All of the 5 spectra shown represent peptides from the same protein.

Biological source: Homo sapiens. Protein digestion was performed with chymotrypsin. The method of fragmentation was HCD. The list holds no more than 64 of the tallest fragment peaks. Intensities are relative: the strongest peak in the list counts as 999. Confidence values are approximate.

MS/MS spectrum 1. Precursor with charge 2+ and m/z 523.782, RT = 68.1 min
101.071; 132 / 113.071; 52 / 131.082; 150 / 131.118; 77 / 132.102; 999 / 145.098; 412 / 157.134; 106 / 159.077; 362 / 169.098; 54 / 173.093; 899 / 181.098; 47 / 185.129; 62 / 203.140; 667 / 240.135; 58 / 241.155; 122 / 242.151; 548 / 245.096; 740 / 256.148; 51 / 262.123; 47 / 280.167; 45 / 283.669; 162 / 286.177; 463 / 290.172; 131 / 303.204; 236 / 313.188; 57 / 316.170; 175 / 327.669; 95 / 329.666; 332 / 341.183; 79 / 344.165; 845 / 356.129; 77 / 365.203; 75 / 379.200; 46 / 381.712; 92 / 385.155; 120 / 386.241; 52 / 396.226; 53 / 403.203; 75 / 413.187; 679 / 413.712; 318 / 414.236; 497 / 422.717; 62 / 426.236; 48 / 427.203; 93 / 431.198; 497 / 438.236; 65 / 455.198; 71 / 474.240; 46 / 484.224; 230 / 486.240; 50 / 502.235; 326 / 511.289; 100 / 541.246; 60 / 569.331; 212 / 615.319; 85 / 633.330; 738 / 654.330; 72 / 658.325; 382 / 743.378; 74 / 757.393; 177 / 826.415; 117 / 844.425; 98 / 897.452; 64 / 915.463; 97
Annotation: 132.102 y1 +L, 203.140 y2 +A, 290.172 y3 +S, 633.330 y6 +PM(+15.99)V, 173.093 b2 +TA, 286.177 b3 +L, 414.236 b4 +Q, 511.289 b5 +P, 658.325 b6 +M(+15.99), 757.393 b7 +V, 844.425 b8 +S, 915.463 b9 +A, 185.129 y2-H2O, 569.331 y6-CH4SO, 615.319 y6-H2O, 743.378 y7-H2O, 396.226 b4-H2O, 826.415 b8-H2O, 897.452 b9-H2O, 145.098 a2, 386.241 a4, 131.082 int SA-CO, 159.077 int SA, 242.151 int LQ, 245.096 int PM(+15.99), 313.188 int ALQ, 344.165 int PM(+15.99)V, 431.198 int PM(+15.99)VS, 486.240 int LQPM(+15.99), 502.235 int PM(+15.99)VSA, 101.071 Imm-Q
Proposed sequence: TALQPM(+15.99)VSAL
Est. probability: 99%

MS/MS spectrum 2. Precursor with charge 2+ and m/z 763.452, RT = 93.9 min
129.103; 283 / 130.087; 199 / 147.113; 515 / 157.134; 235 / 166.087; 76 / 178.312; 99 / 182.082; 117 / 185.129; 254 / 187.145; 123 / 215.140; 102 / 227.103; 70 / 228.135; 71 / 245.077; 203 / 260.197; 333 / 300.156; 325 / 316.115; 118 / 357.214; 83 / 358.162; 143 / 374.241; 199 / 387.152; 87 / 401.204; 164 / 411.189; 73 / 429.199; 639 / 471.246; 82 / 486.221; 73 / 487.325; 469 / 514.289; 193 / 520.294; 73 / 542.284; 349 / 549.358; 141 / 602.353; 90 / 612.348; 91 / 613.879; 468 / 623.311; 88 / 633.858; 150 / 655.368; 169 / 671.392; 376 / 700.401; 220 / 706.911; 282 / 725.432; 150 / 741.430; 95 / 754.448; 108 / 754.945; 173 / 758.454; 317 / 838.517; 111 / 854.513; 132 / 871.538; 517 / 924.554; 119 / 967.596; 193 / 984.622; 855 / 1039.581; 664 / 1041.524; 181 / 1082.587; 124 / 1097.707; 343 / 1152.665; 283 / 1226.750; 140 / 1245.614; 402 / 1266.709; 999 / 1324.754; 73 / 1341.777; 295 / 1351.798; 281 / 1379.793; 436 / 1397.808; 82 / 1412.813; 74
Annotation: 147.113 y1 +K, 260.197 y2 +I, 374.241 y3 +N, 487.325 y4 +L, 602.353 y5 +D, 758.454 y6 +R, 871.538 y7 +I, 984.622 y8 +I, 1097.707 y9 +I, 549.358 y9 2+, 1226.750 y10 +E, 613.879 y10 2+, 1341.777 y11 +D, 671.392 y11 2+, 1412.813 y12 +A, 706.911 y12 2+, 185.129 b2 +LA, 300.156 b3 +D, 429.199 b4 +E, 542.284 b5 +I, 655.368 b6 +I, 924.554 b8 +IR, 1039.581 b9 +D, 520.294 b9 2+, 1152.665 b10 +L, 1266.709 b11 +N, 633.858 b11 2+, 1379.793 b12 +I, 129.103 y1-H2O, 130.087 y1-NH3, 357.214 y3-NH3, 741.430 y6-NH3, 854.513 y7-NH3, 967.596 y8-NH3, 1324.754 y11-NH3, 411.189 b4-H2O, 157.134 a2, 401.204 a4, 514.289 a5, 1351.798 a12, 754.448 precursor-H2O 2+, 754.945 precursor-NH3 2+, 228.135 int LN, 245.077 int DE, 316.115 int ADE, 358.162 int DEI, 471.246 int DEII
Proposed sequence: LADEIIIRDLNIK
Est. probability: 99%

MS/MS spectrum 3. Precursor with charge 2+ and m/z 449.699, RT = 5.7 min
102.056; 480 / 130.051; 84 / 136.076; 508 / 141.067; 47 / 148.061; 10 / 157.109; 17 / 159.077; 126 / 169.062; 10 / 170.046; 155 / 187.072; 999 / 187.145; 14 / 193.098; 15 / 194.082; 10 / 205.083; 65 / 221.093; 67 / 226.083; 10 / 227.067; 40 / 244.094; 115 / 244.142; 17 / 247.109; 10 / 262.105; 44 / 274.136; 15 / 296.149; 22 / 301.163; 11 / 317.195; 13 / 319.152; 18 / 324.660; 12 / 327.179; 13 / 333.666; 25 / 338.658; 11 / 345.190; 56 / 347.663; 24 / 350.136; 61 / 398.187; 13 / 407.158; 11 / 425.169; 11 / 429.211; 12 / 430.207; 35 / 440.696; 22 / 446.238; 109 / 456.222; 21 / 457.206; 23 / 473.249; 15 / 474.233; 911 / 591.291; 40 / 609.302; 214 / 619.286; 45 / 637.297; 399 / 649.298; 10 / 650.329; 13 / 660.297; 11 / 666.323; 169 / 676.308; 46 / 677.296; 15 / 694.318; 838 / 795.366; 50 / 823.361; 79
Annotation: 205.083 y2 +EG, 262.105 y3 +G, 425.169 y4 +Y, 244.142 b2 +RS, 345.190 b3 +T, 474.233 b4 +E, 637.297 b5 +Y, 319.152 b5 2+, 694.318 b6 +G, 347.663 b6 2+, 823.361 b7 +E, 187.072 y2-H2O, 244.094 y3-H2O, 407.158 y4-H2O, 327.179 b3-H2O, 456.222 b4-H2O, 457.206 b4-NH3, 619.286 b5-H2O, 676.308 b6-H2O, 677.296 b6-NH3, 338.658 b6-H2O 2+, 317.195 a3, 446.238 a4, 609.302 a5, 666.323 a6, 795.366 a7, 440.696 precursor-H2O 2+, 193.098 int YG-CO, 221.093 int YG, 350.136 int EYG, 102.056 Imm-E, 136.076 Imm-Y
Proposed sequence: RSTEYGEG
Est. probability: 99%

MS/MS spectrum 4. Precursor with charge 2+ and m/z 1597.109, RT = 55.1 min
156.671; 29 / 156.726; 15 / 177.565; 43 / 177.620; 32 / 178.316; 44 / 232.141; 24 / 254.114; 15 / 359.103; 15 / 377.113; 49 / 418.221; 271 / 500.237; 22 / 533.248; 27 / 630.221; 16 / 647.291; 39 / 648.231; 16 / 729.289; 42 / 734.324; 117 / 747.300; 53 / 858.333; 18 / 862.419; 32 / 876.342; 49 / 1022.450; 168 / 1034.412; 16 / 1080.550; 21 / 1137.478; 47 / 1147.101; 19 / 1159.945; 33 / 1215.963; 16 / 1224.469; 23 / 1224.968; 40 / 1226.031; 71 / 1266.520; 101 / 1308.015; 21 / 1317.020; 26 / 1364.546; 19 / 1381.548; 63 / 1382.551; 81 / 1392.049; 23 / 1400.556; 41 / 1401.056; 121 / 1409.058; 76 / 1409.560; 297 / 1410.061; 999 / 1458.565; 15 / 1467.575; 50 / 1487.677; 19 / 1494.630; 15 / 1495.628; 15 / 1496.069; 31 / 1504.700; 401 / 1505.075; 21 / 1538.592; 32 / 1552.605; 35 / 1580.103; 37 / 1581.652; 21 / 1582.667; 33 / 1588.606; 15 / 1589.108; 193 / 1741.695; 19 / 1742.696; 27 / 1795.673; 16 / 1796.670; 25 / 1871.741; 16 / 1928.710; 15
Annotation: 418.221 y3 +GRW, 533.248 y4 +N(+0.98), 647.291 y5 +N, 734.324 y6 +S, 862.419 y7 +K, 1022.450 y8 +C(+57.02), 1137.478 y9 +D, 1266.520 y10 +E, 1381.548 y11 +D, 1494.630 y12 +I, 1581.652 y13 +S, 1741.695 y14 +C(+57.02), 1317.020 y22 2+, 1409.058 y24 2+ +PS, 377.113 b3 +C(+57.02)TD, 648.231 b6 +PSS, 747.300 b7 +V, 876.342 b8 +E, 1034.412 b10 +GT, 1308.015 y22-H2O 2+, 1400.556 y24-NH3 2+, 359.103 b3-H2O, 630.221 b6-H2O, 729.289 b7-H2O, 858.333 b8-H2O, 1588.606 precursor-NH3 2+, 500.237 int PSSVE, 1382.551 y11 13C, 1401.056 y24-NH3 2+ 13C, 1495.628 y12 13C, 1582.667 y13 13C, 1742.696 y14 13C
Proposed sequence: C(+57.02)TDPSSVEGTC(+57.02)EEC(+57.02)SIDEDC(+57.02)KSNN(+0.98)GRW
Est. probability: 99%

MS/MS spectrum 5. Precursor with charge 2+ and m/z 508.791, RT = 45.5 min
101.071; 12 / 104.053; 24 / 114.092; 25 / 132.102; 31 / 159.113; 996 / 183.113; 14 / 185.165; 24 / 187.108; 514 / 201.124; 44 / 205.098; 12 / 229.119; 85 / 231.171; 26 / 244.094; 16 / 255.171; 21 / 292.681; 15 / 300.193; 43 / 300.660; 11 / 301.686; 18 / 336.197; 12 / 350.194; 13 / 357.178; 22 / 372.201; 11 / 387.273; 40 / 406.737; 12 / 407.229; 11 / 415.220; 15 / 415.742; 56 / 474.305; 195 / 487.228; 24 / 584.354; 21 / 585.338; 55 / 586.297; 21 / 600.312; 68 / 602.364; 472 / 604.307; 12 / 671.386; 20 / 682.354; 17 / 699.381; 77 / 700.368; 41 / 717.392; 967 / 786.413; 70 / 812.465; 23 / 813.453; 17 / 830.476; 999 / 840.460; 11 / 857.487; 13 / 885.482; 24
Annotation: 132.102 y1 +L, 231.171 y2 +V, 387.273 y3 +R, 474.305 y4 +S, 602.364 y5 +Q, 301.686 y5 2+, 717.392 y6 +D, 830.476 y7 +I, 415.742 y7 2+, 187.108 b2 +SV, 300.193 b3 +I, 415.220 b4 +D, 786.413 b7 +QSR, 885.482 b8 +V, 114.092 y1-H2O, 584.354 y5-H2O, 585.338 y5-NH3, 292.681 y5-H2O 2+, 699.381 y6-H2O, 700.368 y6-NH3, 350.194 y6-H2O 2+, 812.465 y7-H2O, 813.453 y7-NH3, 406.737 y7-H2O 2+, 407.229 y7-NH3 2+, 159.113 a2, 857.487 a8, 201.124 int ID-CO, 229.119 int ID, 244.094 int DQ, 357.178 int IDQ, 372.201 int QSR, 487.228 int DQSR, 101.071 Imm-Q
Proposed sequence: SVIDQSRVL
Est. probability: 99%

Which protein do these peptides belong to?
Uromodulin (UMOD, P07911).

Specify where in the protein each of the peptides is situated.
RSTEYGEG (185-192), CTDPSSVEGTCEECSIDEDCKSNNGRW (287-313), LADEIIIRDLNIK (408-420), TALQPMVSAL (437-446), SVIDQSRVL (591-599).

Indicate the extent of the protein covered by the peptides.
The protein has 640 residues and they cover 67 of them (10%).